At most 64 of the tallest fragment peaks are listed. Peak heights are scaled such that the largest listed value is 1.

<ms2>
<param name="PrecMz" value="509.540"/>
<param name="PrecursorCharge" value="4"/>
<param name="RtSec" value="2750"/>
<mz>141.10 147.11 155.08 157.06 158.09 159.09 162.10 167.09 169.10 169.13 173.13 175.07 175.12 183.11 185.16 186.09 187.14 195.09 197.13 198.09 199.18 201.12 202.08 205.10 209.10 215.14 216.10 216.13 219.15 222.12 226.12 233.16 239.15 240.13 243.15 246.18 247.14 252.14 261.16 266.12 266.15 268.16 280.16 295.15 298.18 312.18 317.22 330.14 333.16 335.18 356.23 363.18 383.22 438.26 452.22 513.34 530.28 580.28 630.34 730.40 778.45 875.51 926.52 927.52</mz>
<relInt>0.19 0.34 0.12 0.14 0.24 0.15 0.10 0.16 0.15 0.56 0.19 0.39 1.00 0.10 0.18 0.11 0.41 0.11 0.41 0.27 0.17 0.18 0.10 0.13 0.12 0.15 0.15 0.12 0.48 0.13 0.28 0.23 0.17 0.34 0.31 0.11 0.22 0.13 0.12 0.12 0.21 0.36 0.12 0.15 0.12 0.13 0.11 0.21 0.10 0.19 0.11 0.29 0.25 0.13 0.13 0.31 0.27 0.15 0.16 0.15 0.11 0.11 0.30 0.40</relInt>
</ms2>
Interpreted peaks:
| m/z | ion |
|---|---|
| 147.11 | y1 +K |
| 246.18 | y2 +V |
| 317.22 | y3 +A |
| 513.34 | y5 +PV |
| 778.45 | y8 +AGH |
| 875.51 | y9 +P |
| 438.26 | y9 2+ |
| 243.15 | b2 +AK[Carbamyl] |
| 356.23 | b3 +L |
| 630.34 | b19 3+ |
| 226.12 | b2-NH3 |
Ranked matches:
1. AK[Carbamyl]LSSGDVFVIPAGHPVAVK, 35%
2. another sequence or form, 65%
Neutral mass: 2034.131 Da

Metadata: Protein digestion was performed with trypsin. Peptide fragmentation: HCD.